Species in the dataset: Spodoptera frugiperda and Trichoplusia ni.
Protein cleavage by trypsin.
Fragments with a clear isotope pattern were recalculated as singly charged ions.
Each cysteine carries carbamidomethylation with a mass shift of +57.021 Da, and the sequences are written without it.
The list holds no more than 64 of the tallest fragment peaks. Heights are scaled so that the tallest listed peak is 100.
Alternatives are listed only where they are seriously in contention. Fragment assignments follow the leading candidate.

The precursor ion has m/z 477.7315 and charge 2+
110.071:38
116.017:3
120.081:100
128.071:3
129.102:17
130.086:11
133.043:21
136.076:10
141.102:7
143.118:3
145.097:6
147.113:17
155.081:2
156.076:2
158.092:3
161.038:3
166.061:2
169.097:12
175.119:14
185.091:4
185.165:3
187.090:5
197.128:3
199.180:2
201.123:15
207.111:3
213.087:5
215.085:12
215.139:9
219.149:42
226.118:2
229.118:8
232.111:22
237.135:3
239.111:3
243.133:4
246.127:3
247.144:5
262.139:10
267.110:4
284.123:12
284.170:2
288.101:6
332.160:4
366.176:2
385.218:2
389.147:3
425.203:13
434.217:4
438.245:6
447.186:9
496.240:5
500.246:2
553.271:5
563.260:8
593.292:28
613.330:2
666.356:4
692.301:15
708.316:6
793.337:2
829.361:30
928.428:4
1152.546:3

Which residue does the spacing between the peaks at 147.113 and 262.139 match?
Observed difference: 115.026. Matching residue: aspartate (D). Residue mass: 115.027.

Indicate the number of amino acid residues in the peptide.
The peptide has 8 residues.

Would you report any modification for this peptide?
No modifications to list.

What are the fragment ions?
147.113: y1 +K
262.139: y2 +D
425.203: y3 +Y
496.240: y4 +A
593.292: y5 +P
708.316: y6 +D
247.144: b2 +FV
129.102: y1-H2O
130.086: y1-NH3
219.149: a2
284.123: int DPA
332.160: int PAY
447.186: int DPAY
120.081: imm. F
136.076: imm. Y

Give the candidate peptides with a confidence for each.
#1 FVDPAYDK 99%

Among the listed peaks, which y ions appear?
y1, y2, y3, y4, y5 and y6.

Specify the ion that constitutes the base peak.
m/z 120.081 = imm. F; the immonium ion of phenylalanine.

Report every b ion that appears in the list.
b2.